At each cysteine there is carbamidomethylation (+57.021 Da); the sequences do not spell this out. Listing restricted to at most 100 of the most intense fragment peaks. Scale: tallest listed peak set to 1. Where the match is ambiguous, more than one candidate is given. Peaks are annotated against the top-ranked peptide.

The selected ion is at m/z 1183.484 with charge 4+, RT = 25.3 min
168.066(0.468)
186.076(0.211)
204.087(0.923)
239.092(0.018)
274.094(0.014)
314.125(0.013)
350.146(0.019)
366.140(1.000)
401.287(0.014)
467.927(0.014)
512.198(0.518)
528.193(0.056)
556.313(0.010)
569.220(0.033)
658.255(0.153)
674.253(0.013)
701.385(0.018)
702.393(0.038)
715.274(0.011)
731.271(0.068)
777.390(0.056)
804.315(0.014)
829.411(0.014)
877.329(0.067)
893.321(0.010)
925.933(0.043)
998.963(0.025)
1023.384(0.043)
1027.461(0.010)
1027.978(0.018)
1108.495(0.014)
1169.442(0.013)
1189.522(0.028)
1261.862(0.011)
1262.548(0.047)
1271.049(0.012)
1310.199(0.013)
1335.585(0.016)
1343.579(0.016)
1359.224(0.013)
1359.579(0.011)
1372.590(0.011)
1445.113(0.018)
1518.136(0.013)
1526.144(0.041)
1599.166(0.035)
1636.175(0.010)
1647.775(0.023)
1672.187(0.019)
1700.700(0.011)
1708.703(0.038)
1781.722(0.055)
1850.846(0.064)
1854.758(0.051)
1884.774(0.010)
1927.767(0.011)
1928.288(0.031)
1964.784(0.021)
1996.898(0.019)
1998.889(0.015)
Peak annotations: none made
Proposed peptides: unidentified
Observed mass: 4729.907 Da

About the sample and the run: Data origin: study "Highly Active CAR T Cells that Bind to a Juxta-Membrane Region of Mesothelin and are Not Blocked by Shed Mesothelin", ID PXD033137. Sample: Homo sapiens. The sample was digested using trypsin. Which instrument? Orbitrap Fusion.